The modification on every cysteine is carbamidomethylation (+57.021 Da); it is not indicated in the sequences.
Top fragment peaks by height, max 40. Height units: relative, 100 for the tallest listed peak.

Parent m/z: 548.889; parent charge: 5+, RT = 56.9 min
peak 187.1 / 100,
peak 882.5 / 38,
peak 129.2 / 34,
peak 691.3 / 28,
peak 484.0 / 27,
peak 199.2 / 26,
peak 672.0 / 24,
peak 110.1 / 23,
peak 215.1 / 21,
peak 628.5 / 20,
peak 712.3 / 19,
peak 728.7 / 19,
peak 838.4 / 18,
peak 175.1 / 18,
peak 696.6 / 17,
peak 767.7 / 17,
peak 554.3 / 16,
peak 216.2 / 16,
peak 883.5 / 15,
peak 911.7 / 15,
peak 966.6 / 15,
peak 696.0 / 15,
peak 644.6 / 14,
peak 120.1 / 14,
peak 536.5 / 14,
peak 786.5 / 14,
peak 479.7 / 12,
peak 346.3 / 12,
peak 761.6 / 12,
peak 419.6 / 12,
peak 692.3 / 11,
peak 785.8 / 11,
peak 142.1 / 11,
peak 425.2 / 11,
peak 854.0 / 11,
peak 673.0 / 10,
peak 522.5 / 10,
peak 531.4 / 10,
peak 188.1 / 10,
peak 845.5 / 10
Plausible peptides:
1. DVLLTLHQHLDLSSSDKFHELHR: 99%
Elemental formula: C121H190N36O37; Theoretical neutral mass: 2739.4093 Da; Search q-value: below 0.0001; Organism: Mus musculus; Measured neutral mass: 2739.409 Da; Stretches of unproven order: D1-V2, T5-L6, H7-L10, S14-D16, L21-H22
Matched peaks: a2 at 187.1, y5 at 691.3, y7^2 at 484.0, y11^2 at 672.0, H immonium at 110.1, b2 at 215.1, y10^2 at 628.5, y12^2 at 728.7, y6 at 838.4, y1 at 175.1, y19^3 at 767.7, y4 at 554.3, y7 at 966.6, y17^3 at 696.0, F immonium at 120.1, y5^2 at 346.3, y5 isotope at 692.3, y13^2 at 785.8, y3 at 425.2

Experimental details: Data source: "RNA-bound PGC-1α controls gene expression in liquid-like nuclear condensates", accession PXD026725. Origin (species): Mus musculus. Digestion enzyme: trypsin. Fragment tolerance: 0.5 m/z.